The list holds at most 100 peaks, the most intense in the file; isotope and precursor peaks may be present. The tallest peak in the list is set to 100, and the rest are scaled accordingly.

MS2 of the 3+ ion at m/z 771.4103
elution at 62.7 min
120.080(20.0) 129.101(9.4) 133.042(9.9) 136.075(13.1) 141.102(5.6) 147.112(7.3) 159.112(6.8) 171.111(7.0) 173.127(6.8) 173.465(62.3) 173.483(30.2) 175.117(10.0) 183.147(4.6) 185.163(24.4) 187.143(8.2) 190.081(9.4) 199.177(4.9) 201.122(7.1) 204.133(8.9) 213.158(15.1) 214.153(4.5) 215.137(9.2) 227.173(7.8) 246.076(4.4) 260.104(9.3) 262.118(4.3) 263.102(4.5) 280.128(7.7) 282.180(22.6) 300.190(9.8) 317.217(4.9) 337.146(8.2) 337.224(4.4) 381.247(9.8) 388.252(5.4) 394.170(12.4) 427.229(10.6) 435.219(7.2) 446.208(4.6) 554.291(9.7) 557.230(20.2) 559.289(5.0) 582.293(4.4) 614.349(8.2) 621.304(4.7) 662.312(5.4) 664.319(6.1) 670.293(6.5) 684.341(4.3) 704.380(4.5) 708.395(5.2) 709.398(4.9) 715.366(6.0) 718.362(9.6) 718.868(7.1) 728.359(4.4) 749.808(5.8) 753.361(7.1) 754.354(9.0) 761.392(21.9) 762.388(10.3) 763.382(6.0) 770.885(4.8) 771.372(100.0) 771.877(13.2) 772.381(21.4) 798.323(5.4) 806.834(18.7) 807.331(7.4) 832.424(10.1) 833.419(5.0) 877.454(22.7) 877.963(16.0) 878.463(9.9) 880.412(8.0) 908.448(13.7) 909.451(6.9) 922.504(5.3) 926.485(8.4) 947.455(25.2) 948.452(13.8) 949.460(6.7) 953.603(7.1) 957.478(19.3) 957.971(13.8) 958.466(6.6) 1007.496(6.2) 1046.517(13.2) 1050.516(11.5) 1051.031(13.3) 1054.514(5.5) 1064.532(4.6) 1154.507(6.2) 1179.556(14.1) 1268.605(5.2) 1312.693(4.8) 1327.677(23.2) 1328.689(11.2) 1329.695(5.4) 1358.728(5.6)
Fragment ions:
- 147.11: y1+
- 204.13: y2+
- 317.22: y3+
- 159.11: y3++
- 388.25: y4+
- 704.38: y7+
- 761.39: y8+
- 832.42: y9+
- 947.46: y10+
- 1046.52: y11+
- 1327.68: y14+
- 877.45: y18++
- 957.48: y19++
- 1050.52: y21++
- 213.16: b2+
- 300.19: b3+
- 559.29: b5+
- 129.10: y1-H2O+
- 282.18: b3-H2O+
- 381.25: b4-H2O+
- 185.16: a2+
- 427.23: internal PSNK
- 133.04: imm(C(cam))
- 877.96: y18++ isotope
- 878.46: y18++ 2nd isotope
- 948.45: y10+ isotope
- 949.46: y10+ 2nd isotope
- 957.97: y19++ isotope
- 958.47: y19++ 2nd isotope
- 1328.69: y14+ isotope
- 1329.70: y14+ 2nd isotope
Sequence: VLSVC[Carbamidomethyl]PSNKPAIVDAGGMQALGK, 0.99
Error: +2.7 ppm
Intensity explained: 35%
Cleavages seen: 14 of 22
Source protein: Junction plakoglobin-like protein (ROHU_022146, A0A498L5X3)
Location: 326-348
Protein's organism: Labeo rohita

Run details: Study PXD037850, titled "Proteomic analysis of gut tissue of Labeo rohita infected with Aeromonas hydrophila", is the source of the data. Organism(s): Labeo rohita. Recorded for this sample: material: intestine tissue; treatment: vehicle (PBS injection); time: 48 hours post infection. Enzyme: trypsin. Precursors were fragmented using HCD; instrument: Orbitrap Fusion.